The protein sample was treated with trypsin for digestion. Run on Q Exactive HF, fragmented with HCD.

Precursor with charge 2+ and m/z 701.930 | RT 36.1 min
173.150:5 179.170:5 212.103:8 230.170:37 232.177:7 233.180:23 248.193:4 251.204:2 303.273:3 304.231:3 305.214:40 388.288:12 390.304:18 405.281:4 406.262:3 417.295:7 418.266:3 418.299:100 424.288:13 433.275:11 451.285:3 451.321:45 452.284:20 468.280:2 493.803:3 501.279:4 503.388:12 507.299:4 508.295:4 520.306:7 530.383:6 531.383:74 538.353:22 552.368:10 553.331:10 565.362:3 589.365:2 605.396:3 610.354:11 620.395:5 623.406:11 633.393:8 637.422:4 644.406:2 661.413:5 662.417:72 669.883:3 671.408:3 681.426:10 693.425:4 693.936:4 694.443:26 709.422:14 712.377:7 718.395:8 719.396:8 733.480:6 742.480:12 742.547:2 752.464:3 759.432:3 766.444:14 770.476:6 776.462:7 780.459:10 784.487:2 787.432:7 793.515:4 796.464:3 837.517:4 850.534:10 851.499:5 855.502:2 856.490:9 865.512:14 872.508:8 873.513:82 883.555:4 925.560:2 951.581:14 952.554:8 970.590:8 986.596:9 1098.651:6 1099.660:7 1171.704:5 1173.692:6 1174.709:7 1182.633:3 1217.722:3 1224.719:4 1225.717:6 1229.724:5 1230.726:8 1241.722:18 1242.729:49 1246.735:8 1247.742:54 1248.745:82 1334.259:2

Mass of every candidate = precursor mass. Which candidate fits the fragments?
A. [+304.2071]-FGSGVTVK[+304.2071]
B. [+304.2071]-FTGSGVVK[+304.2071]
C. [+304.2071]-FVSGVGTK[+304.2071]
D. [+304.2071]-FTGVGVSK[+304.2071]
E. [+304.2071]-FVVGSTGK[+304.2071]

D. The counts of b and y ions that match are 4 for A, 8 for B, 6 for C, 13 for D and 4 for E.

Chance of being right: 0.99
Fragment ions:
- 451.321: y1
- 305.214: cleaved tag
- 694.443: y4
- 538.353: y2
- 452.284: b1
- 766.444: b5
- 865.512: b6
- 951.581: y7
- 709.422: b4
- 424.288: a1
- 610.354: b3
- 850.534: y6
- 681.426: a4
- 553.331: b2
- 620.395: y3-NH3
- 793.515: y5
- 837.517: a6
- 637.422: y3
- 693.425: precursor-NH3^2+